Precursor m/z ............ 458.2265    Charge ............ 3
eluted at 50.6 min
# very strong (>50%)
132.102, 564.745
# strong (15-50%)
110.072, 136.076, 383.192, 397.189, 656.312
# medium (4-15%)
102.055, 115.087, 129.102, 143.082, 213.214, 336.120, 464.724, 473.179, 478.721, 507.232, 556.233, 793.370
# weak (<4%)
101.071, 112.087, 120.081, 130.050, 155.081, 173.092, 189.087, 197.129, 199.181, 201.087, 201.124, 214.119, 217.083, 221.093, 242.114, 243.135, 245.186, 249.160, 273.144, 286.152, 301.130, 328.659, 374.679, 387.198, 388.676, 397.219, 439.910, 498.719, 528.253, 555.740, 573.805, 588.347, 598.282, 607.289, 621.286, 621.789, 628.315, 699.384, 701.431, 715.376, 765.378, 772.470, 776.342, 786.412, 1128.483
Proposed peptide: RENQQHYGDLL
Confidence: secure
Alternatives: n/a
Theoretical neutral mass: 1371.6531 Da | Explained intensity: 75% | Protein: Golgin subfamily B member 1 (GOLGB1, Q14789) | Location: 3077-3087 | Organism: Homo sapiens | Measured neutral mass: 1371.658 Da
Fragment matches: 132.102 y1; 245.186 y2; 286.152 b2; 528.253 b4; 656.312 b5; 328.659 b5^2; 793.370 b6; 397.189 b6^2; 478.721 b7^2; 507.232 b8^2; 1128.483 b9; 564.745 b9^2; 621.286 b10^2; 776.342 b6-NH3; 388.676 b6-NH3^2; 498.719 b8-NH3^2; 555.740 b9-H2O^2; 556.233 b9-NH3^2; 628.315 a5; 765.378 a6; 221.093 int YG; 301.130 int HY; 336.120 int YGD; 473.179 int HYGD; 101.071 Q immonium; 102.055 E immonium; 110.072 H immonium; 112.087 R-NH3 immonium; 136.076 Y immonium; 621.789 b10^2 M+1

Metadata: This sample is of Homo sapiens origin. Conditions of this sample: strain: HAP1; material: cultured cells; extract: HLA class I immunopeptides (W6/32 immunoprecipitation). Peptides analyzed as is, no protease digest. The mass spectrometer used was Q Exactive HF, with HCD as the fragmentation method.